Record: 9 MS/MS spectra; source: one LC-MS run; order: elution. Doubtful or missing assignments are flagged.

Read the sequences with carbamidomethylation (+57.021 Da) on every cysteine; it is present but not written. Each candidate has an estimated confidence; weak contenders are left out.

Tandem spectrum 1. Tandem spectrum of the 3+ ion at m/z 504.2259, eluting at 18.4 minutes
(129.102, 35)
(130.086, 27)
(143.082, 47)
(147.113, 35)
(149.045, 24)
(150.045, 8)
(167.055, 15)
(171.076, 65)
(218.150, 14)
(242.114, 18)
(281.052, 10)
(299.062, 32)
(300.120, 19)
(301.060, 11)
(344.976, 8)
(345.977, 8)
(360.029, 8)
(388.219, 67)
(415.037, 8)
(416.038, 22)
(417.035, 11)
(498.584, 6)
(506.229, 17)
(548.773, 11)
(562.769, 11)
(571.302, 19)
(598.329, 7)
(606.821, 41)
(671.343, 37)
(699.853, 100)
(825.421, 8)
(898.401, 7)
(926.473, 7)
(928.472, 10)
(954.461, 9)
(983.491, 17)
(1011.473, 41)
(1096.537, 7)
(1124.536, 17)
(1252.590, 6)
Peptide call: none found

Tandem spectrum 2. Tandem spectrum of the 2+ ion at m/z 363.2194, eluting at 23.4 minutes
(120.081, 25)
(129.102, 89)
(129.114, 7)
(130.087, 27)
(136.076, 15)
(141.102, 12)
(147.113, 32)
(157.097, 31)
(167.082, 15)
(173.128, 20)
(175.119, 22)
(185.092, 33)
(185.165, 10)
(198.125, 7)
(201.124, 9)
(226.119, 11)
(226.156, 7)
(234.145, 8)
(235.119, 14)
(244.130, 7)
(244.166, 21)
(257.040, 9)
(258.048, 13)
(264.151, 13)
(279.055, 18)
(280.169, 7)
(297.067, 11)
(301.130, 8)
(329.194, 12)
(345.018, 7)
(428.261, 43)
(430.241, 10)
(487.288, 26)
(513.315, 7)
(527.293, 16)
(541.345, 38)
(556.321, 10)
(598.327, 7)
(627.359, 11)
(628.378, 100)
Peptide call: SPLVGPR (0.60)
Explained peaks: imm R 129.114, a2 157.097, b2-18 167.082, y1 175.119, b2 185.092, b3-18 280.169, y3 329.194, y4 428.261, y5 541.345

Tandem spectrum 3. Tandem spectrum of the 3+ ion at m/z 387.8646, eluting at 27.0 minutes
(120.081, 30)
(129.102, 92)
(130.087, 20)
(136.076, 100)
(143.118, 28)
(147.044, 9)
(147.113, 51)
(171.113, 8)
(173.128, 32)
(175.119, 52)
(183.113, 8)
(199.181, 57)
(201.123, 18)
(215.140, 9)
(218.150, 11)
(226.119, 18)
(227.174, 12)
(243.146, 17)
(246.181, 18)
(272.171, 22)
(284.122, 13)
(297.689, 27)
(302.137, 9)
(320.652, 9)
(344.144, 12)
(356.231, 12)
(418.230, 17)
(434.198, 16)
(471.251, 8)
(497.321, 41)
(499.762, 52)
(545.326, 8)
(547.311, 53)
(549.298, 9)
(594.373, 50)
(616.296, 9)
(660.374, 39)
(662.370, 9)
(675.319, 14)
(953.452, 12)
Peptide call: LSGSAATSENPK (0.45) / EPSSSNVQSVK (0.15)
Explained peaks, taking the likeliest candidate: y1-18 129.102, y1-17 130.087, y1 147.113, a2 173.128, b2-18 183.113, b2 201.123, b8 675.319

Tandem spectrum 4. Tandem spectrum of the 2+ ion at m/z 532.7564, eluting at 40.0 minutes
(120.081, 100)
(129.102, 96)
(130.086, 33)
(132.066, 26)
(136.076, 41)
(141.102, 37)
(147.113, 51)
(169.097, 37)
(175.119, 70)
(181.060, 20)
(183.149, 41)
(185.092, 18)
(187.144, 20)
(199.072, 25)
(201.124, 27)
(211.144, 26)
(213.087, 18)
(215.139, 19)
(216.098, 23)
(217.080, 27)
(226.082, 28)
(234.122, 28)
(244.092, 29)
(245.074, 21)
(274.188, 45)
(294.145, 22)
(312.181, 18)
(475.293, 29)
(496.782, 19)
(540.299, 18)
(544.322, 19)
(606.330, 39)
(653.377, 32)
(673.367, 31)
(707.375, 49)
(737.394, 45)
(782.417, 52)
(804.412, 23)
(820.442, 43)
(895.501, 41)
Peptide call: DEFEQQLR (0.75)
Explained peaks: imm F 120.081, y1 175.119, a2 217.080, b2 245.074, y4 544.322, y5 673.367, y6 820.442

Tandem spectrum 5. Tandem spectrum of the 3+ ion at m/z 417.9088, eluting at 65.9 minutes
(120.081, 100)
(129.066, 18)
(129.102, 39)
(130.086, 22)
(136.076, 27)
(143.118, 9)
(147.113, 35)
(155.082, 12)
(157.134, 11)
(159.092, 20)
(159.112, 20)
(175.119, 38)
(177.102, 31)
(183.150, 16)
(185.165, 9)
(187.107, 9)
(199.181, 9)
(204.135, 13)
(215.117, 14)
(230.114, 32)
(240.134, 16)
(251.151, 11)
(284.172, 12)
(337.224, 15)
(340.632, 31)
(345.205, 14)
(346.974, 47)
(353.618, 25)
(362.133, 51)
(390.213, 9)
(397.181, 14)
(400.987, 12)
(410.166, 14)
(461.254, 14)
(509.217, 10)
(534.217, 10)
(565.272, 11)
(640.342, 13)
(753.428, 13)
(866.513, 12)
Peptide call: GAASVLLDQLHK (0.90)
Explained peaks: b2 129.066, y1-18 129.102, y1-17 130.086, y1 147.113, y2 284.172, y5 640.342, y6 753.428, y7 866.513

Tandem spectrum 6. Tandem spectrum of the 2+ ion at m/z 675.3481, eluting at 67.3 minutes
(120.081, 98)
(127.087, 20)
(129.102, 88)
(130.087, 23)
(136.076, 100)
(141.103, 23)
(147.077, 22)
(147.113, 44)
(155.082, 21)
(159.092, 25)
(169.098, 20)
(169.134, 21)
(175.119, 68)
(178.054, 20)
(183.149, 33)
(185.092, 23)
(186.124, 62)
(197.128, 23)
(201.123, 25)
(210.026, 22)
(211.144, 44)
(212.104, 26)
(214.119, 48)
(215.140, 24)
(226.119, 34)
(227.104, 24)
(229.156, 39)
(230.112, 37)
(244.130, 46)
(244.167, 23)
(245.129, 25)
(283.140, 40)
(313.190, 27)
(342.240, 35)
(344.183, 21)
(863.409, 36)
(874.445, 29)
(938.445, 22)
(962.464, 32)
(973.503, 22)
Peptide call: NVVVFGM(ox)DSLPR (0.15) / PAGGLGEAASPSAHK (0.10)
Explained peaks, taking the likeliest candidate: imm F 120.081, y1 175.119, a2 186.124, b2 214.119, b3 313.190, y8-64 874.445, y8 938.445

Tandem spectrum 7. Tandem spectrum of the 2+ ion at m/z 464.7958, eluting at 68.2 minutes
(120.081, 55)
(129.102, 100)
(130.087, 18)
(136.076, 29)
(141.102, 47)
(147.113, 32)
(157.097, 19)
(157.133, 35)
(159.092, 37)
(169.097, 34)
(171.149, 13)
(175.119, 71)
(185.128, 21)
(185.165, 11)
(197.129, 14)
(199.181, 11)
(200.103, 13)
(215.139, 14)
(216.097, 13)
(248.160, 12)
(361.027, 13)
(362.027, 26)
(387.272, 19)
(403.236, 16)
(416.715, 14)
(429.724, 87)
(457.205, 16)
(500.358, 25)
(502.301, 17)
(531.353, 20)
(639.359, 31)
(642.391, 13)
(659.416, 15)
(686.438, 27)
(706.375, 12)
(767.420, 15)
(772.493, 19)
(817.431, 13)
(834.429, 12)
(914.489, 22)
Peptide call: GVLQGLLTK (0.90)
Explained peaks: a2 129.102, y1-17 130.087, y1 147.113, b2 157.097, y2 248.160, y5 531.353, y6-17 642.391, y6 659.416, y7 772.493

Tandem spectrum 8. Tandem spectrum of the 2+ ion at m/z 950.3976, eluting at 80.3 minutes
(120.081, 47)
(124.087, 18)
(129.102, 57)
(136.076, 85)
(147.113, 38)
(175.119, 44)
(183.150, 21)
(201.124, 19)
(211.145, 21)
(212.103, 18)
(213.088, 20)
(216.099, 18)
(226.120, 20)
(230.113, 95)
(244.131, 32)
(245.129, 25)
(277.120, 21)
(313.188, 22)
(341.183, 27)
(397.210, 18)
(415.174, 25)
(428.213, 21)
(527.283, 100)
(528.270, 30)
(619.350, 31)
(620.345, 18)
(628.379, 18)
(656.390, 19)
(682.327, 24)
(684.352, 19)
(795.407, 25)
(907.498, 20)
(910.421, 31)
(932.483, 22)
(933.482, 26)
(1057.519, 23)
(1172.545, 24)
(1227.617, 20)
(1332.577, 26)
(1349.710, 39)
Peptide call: EFYQCDFDIAGTYDR (0.95)
Explained peaks: imm F 120.081, imm Y 136.076, y1 175.119, internal AGT-18 212.103, internal AGT 230.113, b2 277.120, y6 682.327, y7 795.407, y8 910.421, y9 1057.519, y10 1172.545, y11 1332.577

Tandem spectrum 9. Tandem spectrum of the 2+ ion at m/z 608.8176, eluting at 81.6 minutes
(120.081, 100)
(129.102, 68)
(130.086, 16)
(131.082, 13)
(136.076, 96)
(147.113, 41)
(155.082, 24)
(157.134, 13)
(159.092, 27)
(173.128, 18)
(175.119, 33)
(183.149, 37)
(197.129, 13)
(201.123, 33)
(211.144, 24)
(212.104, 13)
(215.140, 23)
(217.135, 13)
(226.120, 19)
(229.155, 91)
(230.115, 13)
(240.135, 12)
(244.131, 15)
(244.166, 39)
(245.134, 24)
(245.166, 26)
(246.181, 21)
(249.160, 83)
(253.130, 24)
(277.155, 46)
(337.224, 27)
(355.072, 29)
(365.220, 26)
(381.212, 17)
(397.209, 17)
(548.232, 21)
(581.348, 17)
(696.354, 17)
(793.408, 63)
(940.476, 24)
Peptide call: LYFPSTFDVK (0.90)
Explained peaks: imm F 120.081, y1-18 129.102, y1-17 130.086, imm Y 136.076, y1 147.113, y2-17 229.155, y2 246.181, a2 249.160, b2 277.155, y7^2 397.209, internal PSTFD 548.232, y6 696.354, y7 793.408, y8 940.476

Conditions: Sample species: Sporothrix sp. Proteolysis was carried out with trypsin. Fragmentation: HCD; instrument: Orbitrap Exploris 480.